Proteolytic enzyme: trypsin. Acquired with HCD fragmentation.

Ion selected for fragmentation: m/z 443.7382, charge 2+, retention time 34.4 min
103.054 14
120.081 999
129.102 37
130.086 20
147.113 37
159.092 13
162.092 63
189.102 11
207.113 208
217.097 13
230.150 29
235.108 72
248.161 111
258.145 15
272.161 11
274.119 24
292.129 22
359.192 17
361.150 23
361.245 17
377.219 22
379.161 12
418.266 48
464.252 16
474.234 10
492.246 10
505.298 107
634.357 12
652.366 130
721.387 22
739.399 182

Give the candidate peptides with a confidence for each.
FSFSGLTK (0.99)

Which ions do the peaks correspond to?
120.081 [imm. F] | 129.102 [y1-H2O] | 130.086 [y1-NH3] | 147.113 [y1] | 207.113 [a2] | 217.097 [b2-H2O] | 230.150 [y2-H2O] | 235.108 [b2] | 248.161 [y2] | 258.145 [internal-SGL] | 272.161 [internal-GLT] | 274.119 [internal-FSG-H2O] | 292.129 [internal-FSG] | 359.192 [internal-SGLT] | 361.245 [y3] | 379.161 [internal-SFSG] | 418.266 [y4] | 505.298 [y5] | 634.357 [y6-H2O] | 652.366 [y6] | 721.387 [y7-H2O] | 739.399 [y7]

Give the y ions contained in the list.
y1, y2, y3, y4, y5, y6 and y7.

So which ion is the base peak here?
Assignment for m/z 120.081: imm. F, i.e. the immonium ion of phenylalanine.

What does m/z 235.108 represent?
m/z 235.108, ion b2, the first 2 residues (FS), charge 1+.

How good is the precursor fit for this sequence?
The deviation from the calculated m/z of 443.7371 is +2.5 ppm.